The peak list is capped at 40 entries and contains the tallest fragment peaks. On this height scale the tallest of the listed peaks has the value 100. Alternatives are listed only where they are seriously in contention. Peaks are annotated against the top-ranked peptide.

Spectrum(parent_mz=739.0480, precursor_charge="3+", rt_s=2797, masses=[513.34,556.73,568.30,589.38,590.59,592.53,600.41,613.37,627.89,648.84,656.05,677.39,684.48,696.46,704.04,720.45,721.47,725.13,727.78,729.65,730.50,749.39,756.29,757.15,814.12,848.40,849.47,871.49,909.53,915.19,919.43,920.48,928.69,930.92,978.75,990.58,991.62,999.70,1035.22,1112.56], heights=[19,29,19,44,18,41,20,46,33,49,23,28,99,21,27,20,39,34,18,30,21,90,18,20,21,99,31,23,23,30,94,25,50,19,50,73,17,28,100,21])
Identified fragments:
589.38	y5
749.39	y6
848.40	y7
919.43	y8
990.58	y9
909.53	y17++
513.34	b5
1112.56	b11
556.73	b11++
613.37	b12++
648.84	b13++
684.48	b14++
814.12	b16++
871.49	b17++
978.75	b19++
1035.22	b20++
849.47	y7 13C
920.48	y8 13C
991.62	y9 13C
First choice: LGNLDAEKAEAIAAVC[Carbamidomethyl]DDVLK (confidence 99%)
Modified residues: carbamidomethylation on C16
Calculated monoisotopic mass: 2214.1202 Da
Precursor mass error: +0.9 ppm
Intensity explained: 63%
Backbone bonds with an ion: 11 of 20
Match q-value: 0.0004
Protein match: Fumarate hydratase class II (fumC, P07343)
Taxon: Bacillus subtilis
Precursor neutral mass: 2214.122 Da
Residues the ladder does not order: L1-L4, A6-A11, D18-V19

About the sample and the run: Sample source (organism): Bacillus subtilis subsp. subtilis str. 168. The sample: strain: 168 trp+; material: cells (intracellular proteins); extract: Arg-C digest; method: LTQ Orbitrap Elite, CID. For these spectra the fragmentation method was CID. Fragment masses are of low resolution, good to about 0.5 m/z.